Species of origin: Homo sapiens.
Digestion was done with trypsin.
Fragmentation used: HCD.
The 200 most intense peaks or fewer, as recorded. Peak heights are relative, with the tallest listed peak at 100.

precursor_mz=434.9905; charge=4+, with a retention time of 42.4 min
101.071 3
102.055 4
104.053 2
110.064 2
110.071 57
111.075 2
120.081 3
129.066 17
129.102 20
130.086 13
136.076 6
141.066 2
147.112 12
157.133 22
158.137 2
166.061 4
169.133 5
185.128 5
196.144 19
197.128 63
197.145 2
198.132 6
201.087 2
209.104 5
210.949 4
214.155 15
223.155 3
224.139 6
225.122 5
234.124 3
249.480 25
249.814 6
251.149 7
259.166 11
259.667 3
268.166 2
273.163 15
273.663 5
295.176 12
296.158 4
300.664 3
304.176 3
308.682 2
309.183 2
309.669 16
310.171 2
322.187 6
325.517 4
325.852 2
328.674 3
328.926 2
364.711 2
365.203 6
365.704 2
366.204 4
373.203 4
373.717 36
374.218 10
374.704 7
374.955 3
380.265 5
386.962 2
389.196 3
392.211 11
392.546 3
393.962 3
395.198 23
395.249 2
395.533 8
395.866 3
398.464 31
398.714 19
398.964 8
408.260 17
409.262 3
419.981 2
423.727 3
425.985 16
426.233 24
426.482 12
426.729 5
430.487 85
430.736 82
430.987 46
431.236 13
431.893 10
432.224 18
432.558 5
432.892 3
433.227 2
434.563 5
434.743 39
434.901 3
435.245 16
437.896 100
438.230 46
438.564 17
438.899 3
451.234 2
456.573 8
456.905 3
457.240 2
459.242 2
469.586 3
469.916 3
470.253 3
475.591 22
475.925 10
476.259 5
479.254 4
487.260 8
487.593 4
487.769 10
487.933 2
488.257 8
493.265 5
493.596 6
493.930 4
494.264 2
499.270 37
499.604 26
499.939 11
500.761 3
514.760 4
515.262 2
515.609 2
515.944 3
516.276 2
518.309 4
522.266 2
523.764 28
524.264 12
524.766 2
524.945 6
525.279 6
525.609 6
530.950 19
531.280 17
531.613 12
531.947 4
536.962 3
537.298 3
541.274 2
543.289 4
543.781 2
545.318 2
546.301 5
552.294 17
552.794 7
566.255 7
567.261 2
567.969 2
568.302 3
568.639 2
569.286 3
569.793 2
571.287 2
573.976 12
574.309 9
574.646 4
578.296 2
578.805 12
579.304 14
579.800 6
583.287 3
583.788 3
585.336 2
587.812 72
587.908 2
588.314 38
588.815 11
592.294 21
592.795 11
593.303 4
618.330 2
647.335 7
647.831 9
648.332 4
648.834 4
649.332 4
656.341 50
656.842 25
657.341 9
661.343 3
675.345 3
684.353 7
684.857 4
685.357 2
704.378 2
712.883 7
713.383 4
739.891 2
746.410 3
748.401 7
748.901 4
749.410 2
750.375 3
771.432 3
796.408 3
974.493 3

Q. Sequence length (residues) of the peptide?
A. Its length is 15 residues.

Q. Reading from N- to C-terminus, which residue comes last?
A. Lysine (K)

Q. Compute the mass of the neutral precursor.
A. That works out to 1735.933 Da: (m/z − 1.00728) × 4.

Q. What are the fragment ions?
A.
* 147.112 = y(1) +K
* 373.717 = y(6)^2
* 249.480 = y(6)^3
* 487.769 = y(8)^2 +LD
* 325.517 = y(8)^3
* 552.294 = y(9)^2 +E
* 587.812 = y(10)^2 +A
* 392.211 = y(10)^3
* 656.341 = y(11)^2 +H
* 437.896 = y(11)^3
* 712.883 = y(12)^2 +L
* 475.591 = y(12)^3
* 748.401 = y(13)^2 +A
* 499.270 = y(13)^3
* 374.704 = y(13)^4
* 536.962 = y(14)^3 +I
* 530.950 = b(14)^3
* 129.102 = y(1)-H2O
* 130.086 = y(1)-NH3
* 209.104 = y(4)-NH3^2
* 364.711 = y(6)-H2O^2
* 365.203 = y(6)-NH3^2
* 479.254 = y(8)-NH3^2
* 543.289 = y(9)-H2O^2
* 543.781 = y(9)-NH3^2
* 578.805 = y(10)-H2O^2
* 579.304 = y(10)-NH3^2
* 647.335 = y(11)-H2O^2
* 647.831 = y(11)-NH3^2
* 739.891 = y(13)-NH3^2
* 224.139 = b(2)-H2O
* 225.122 = b(2)-NH3
* 295.176 = b(3)-H2O
* 296.158 = b(3)-NH3
* 408.260 = b(4)-H2O
* 545.318 = b(5)-H2O
* 546.301 = b(5)-NH3
* 273.163 = b(5)-H2O^2
* 308.682 = b(6)-H2O^2
* 373.203 = b(7)-H2O^2
* 974.493 = b(9)-NH3
* 487.260 = b(9)-H2O^2
* 101.071 = a(1)
* 214.155 = a(2)
* 430.487 = parent-H2O^4
* 430.736 = parent-NH3^4
* 157.133 = int. IA-CO
* 185.128 = int. IA
* 201.087 = int. AE
* 223.155 = int. LH-CO
* 251.149 = int. LH
* 322.187 = int. ALH
* 102.055 = immonium E
* 110.071 = immonium H
* 111.075 = immonium H+i
* 158.137 = int. IA-CO+i
* 249.814 = y(6)^3+i
* 273.663 = b(5)-H2O^2+i
* 325.852 = y(8)^3+i
* 365.704 = y(6)-NH3^2+i
* 374.218 = y(6)^2+i
* 374.955 = y(13)^4+i
* 392.546 = y(10)^3+i
* 409.262 = b(4)-H2O+i
* 430.987 = parent-NH3^4+i
* 431.236 = parent-NH3^4+2i
* 438.230 = y(11)^3+i
* 438.564 = y(11)^3+2i
* 438.899 = y(11)^3+3i
* 475.925 = y(12)^3+i
* 476.259 = y(12)^3+2i
* 499.604 = y(13)^3+i
* 499.939 = y(13)^3+2i
* 531.280 = b(14)^3+i
* 531.613 = b(14)^3+2i
* 531.947 = b(14)^3+3i
* 537.298 = y(14)^3+i
* 552.794 = y(9)^2+i
* 579.800 = y(10)-NH3^2+i
* 588.314 = y(10)^2+i
* 588.815 = y(10)^2+2i
* 648.332 = y(11)-NH3^2+i
* 648.834 = y(11)-NH3^2+2i
* 649.332 = y(11)-NH3^2+3i
* 656.842 = y(11)^2+i
* 657.341 = y(11)^2+2i
* 713.383 = y(12)^2+i
* 748.901 = y(13)^2+i
* 749.410 = y(13)^2+2i

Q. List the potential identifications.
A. QIALHAELDRRASEK, probability 0.99